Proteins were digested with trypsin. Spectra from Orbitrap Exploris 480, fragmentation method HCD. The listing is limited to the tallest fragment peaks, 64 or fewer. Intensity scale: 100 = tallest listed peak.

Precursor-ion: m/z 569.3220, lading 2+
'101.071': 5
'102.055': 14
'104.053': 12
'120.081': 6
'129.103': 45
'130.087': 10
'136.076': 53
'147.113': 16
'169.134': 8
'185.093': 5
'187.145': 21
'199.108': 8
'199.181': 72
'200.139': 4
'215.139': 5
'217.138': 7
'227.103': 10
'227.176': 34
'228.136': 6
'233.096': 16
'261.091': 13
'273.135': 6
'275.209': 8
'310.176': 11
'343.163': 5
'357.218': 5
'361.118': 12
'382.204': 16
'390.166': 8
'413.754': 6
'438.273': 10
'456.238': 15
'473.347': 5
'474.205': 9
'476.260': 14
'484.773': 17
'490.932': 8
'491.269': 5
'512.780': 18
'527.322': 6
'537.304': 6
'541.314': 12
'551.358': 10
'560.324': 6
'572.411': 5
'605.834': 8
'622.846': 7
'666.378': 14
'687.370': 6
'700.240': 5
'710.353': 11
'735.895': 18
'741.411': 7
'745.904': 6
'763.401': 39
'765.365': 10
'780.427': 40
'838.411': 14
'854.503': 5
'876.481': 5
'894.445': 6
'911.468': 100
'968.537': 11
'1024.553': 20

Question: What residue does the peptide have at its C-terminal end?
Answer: K, that is, lysine.

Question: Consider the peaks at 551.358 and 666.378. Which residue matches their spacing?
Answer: Observed 115.020, residue mass 115.027, matched to aspartate (D).

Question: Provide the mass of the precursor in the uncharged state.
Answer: It comes to 1136.629 Da, via (m/z − 1.00728) × 2.

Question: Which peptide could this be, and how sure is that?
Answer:
1. LLMNDLKYK: 99%

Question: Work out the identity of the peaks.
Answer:
mz,ion
147.113,y1
310.176,y2
438.273,y3
551.358,y4
666.378,y5
780.427,y6
911.468,y7
456.238,y7++
1024.553,y8
512.780,y8++
227.176,b2
129.103,y1-H2O
130.087,y1-NH3
763.401,y6-NH3
382.204,y6-NH3++
894.445,y7-NH3
199.181,a2
343.163,int(NDL)
361.118,int(MND)
474.205,int(LMND)
104.053,Imm-M
136.076,Imm-Y

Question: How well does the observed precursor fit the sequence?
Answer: The theoretical value, m/z 569.3205, yields a relative error of +2.7 ppm.

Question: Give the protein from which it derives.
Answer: Digeranylgeranylglycerophospholipid reductase (MMP0388, Q6M083, Methanococcus maripaludis), residues 333 to 341.